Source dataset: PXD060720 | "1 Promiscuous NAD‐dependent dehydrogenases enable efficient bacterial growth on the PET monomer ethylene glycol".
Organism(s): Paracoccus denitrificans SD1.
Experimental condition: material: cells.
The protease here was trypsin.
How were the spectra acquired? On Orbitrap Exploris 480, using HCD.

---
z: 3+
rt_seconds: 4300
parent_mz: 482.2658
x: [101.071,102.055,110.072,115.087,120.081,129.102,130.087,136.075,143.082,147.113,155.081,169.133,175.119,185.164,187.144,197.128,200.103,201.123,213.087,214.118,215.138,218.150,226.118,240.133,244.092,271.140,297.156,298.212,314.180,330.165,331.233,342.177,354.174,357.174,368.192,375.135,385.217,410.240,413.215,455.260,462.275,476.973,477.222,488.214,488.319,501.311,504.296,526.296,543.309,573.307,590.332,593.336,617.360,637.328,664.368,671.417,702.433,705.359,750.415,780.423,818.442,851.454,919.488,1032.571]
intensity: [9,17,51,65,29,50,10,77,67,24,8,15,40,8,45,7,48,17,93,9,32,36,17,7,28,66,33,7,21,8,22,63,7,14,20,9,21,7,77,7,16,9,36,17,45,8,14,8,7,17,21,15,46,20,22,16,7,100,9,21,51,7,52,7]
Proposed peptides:
1. AAAGAAITLDQMLAK, probable
Modifications: none
Theoretical neutral mass: 1443.7755 Da
Precursor mass error: +0.0 ppm
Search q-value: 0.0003
Taxon: Paracoccus denitrificans
Fragment annotation: imm. Q at 101.07, a2 at 115.09, y1-H2O at 129.10, y1-NH3 at 130.09, b2 at 143.08, y1 at 147.11, int(IT-CO) at 187.14, int(IT-H2O) at 197.13, int(AAG) at 200.10, y2-NH3 at 201.12, b3 at 214.12, int(IT) at 215.14, y2 at 218.15, int(DQ) at 244.09, b4 at 271.14, a5 at 314.18, int(TLD) at 330.17, y3 at 331.23, b5 at 342.18, int(LDQ) at 357.17, int(DQM) at 375.14, a6 at 385.22, b6 at 413.22, y4 at 462.28, int(LDQM) at 488.21, b7 at 526.30, y10-H2O^2 at 543.31, y5-NH3 at 573.31, y5 at 590.33, y6 at 705.36, y7 at 818.44, y8 at 919.49, y9 at 1032.57